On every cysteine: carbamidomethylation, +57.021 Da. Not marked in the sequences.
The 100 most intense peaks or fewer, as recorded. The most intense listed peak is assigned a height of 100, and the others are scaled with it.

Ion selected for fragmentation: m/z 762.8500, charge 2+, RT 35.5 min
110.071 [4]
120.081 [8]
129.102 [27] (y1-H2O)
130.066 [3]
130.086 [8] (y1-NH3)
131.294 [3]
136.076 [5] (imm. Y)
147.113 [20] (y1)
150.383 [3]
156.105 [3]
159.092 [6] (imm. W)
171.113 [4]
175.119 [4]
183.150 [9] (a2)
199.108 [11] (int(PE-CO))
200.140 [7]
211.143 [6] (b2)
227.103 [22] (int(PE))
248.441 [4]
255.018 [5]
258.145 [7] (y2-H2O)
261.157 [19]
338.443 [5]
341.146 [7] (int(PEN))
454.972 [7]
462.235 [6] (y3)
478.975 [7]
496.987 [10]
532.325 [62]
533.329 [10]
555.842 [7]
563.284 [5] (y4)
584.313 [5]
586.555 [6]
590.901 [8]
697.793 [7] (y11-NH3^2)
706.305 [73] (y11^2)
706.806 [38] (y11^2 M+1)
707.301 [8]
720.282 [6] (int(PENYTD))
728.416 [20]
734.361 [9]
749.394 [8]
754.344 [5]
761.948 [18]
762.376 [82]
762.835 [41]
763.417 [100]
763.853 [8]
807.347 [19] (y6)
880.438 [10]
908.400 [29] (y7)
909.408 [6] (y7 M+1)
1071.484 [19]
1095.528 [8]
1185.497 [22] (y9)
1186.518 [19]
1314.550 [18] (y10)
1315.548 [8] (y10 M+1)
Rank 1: LPENYTDETWQ[Deamidated]K
Chance of being right: 0.99
Other possibilities: none
Mods: deamidation on Q11; Matched intensity: 40%; Bonds covered: 8 of 11; Protein match: Cullin-4B (CUL4B, Q13620); Taxon: Homo sapiens

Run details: Sample from Homo sapiens. The peptides result from digestion with trypsin. Fragmentation = HCD.